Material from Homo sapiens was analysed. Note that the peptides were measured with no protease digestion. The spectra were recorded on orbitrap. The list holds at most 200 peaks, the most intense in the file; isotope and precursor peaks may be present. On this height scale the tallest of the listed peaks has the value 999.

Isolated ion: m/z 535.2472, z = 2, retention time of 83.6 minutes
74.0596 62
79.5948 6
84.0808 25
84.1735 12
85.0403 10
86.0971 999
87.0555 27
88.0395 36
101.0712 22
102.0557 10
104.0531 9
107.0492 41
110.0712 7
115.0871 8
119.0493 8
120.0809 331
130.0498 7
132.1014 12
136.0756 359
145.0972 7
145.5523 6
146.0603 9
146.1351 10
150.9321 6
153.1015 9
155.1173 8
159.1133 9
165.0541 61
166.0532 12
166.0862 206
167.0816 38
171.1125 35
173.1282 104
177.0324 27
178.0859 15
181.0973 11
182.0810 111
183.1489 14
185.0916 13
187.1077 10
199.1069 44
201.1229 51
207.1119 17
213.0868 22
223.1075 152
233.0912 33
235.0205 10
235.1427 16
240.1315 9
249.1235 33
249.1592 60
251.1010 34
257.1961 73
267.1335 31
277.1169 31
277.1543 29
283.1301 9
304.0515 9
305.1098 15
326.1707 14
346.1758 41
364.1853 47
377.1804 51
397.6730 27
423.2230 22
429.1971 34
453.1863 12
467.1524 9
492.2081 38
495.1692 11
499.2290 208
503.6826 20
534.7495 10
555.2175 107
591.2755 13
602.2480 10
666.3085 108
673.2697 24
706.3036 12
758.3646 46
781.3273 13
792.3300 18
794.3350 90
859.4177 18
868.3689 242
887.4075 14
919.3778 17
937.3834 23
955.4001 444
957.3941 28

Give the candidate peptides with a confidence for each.
NYVDVDPTF
Confidence: 0.99

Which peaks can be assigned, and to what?
imm(T)	74.06
a1	87.06
imm(D)	88.04
imm(F)	120.08
imm(Y)	136.08
y1	166.09
y2-H2O	249.12
y2	267.13
y3-H2O	346.18
y3	364.19
b3	377.18
int(VDVD)	429.20
b4	492.21
b5	591.28
b6	706.30

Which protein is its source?
Pecanex-like protein 1 (PCNX1, Q96RV3), residues 1734 to 1742.